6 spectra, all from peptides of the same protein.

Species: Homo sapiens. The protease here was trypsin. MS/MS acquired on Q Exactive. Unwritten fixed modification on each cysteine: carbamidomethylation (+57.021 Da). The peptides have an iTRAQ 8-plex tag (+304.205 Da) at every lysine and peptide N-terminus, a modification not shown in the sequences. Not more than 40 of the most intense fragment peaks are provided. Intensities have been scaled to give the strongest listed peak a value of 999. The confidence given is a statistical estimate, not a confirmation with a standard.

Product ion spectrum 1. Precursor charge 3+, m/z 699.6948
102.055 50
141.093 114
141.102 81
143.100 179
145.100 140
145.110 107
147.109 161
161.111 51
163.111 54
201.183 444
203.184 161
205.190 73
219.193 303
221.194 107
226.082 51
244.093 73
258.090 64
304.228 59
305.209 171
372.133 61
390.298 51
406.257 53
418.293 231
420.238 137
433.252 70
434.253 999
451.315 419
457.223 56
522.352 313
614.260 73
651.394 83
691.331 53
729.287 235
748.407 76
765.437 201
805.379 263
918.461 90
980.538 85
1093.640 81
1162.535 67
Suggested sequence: EPCGGLEDAVNEAK
Confidence: secure
Assignments: immonium E (102.055), NE-H2O internal (226.082), NE internal (244.093), PC internal (258.090), intact tag (305.209), PCGG internal (372.133), a1 (406.257), b1 (434.253), y1 (451.315), y2 (522.352), PCGGLE internal (614.260), y3 (651.394), b3 (691.331), y4-NH3 (748.407), y4 (765.437), b5 (805.379), b6 (918.461), b8 (1162.535)

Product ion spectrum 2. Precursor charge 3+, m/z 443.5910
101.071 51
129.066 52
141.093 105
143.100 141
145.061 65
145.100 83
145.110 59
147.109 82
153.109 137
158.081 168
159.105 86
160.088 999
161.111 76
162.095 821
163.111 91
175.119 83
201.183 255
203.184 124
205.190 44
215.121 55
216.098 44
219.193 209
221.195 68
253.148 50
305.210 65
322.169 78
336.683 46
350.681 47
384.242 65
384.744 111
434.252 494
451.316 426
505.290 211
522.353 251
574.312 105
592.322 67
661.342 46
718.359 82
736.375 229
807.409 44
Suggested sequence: EASSGAAK
Confidence: secure
Assignments: SGA internal (216.098), intact tag (305.210), b1 (434.252), y1 (451.316), b2 (505.290), y2 (522.353), b3-H2O (574.312), b3 (592.322), b4-H2O (661.342), b5-H2O (718.359), b5 (736.375), b6 (807.409)

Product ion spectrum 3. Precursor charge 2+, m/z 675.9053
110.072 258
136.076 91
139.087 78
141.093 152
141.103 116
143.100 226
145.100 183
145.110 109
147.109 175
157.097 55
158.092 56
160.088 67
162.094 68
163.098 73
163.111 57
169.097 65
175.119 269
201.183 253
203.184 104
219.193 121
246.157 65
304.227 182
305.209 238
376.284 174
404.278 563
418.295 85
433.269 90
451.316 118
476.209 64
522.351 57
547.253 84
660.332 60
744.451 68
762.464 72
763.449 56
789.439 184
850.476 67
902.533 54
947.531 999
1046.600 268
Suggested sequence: VPSYQALLR
Confidence: secure
Assignments: immonium Y (136.076), y1-NH3 (158.092), y1 (175.119), a1 (376.284), b1 (404.278), PSYQA internal (547.253), PSYQAL internal (660.332), y6 (763.449), y7 (850.476), y8 (947.531)

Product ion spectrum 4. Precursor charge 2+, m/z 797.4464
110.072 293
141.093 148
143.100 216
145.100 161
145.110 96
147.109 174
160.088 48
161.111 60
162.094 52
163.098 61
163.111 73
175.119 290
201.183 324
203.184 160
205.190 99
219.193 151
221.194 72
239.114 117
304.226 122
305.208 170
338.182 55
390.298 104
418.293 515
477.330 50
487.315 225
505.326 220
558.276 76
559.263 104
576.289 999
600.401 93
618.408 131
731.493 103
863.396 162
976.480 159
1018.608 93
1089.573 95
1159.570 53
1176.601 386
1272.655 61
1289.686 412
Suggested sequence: LSIIATDHTYR
Confidence: secure
Assignments: immonium H (110.072), y1 (175.119), HT internal (239.114), y2 (338.182), a1 (390.298), b1 (418.293), a2 (477.330), b2-H2O (487.315), b2 (505.326), y4-H2O (558.276), y4-NH3 (559.263), y4 (576.289), b3-H2O (600.401), b3 (618.408), b4 (731.493), y7 (863.396), y8 (976.480), b7 (1018.608), y9 (1089.573), y10-NH3 (1159.570), y10 (1176.601)

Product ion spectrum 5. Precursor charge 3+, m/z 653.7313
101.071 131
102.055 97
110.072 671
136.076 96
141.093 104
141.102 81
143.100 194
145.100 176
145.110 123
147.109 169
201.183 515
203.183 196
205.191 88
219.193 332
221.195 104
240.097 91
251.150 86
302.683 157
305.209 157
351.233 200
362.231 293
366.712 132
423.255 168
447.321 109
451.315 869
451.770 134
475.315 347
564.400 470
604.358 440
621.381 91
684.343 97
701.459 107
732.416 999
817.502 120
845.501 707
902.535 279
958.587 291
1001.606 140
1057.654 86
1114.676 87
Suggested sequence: GLEQLLVGGSHLK
Confidence: secure
Assignments: immonium Q (101.071), immonium E (102.055), immonium H (110.072), HL internal (251.150), intact tag (305.209), y3(2+) (351.233), b1 (362.231), y5(2+) (423.255), a2 (447.321), y1 (451.315), y6(2+) (451.770), b2 (475.315), y2 (564.400), b3 (604.358), y3 (701.459), b4 (732.416), a5 (817.502), b5 (845.501), y6 (902.535), b6 (958.587), y7 (1001.606), b7 (1057.654), b8 (1114.676)

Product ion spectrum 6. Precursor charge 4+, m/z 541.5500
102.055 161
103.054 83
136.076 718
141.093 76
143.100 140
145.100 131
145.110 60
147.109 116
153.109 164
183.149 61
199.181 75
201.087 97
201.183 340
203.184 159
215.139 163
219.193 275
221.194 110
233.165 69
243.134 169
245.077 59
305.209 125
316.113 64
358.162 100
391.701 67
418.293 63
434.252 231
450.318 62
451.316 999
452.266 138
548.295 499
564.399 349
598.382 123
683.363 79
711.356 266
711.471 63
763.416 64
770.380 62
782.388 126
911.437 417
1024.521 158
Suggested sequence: ENYAELLEDAFLK
Confidence: secure
Assignments: immonium E (102.055), immonium Y (136.076), AE internal (201.087), EL-CO internal (215.139), EL internal (243.134), ED internal (245.077), intact tag (305.209), EDA internal (316.113), LED internal (358.162), b1 (434.252), y1 (451.316), b2 (548.295), y2 (564.399), a3 (683.363), b3 (711.356), y3 (711.471), b4 (782.388), b5 (911.437), b6 (1024.521)

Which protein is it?
Collagen alpha-1(VI) chain (COL6A1, P12109).

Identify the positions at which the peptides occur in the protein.
GLEQLLVGGSHLK (136-148), EPCGGLEDAVNEAK (167-180), LSIIATDHTYR (200-210), ENYAELLEDAFLK (791-803), EASSGAAK (929-936), VPSYQALLR (1006-1014).

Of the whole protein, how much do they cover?
68 of 1028 residues, which is 7%.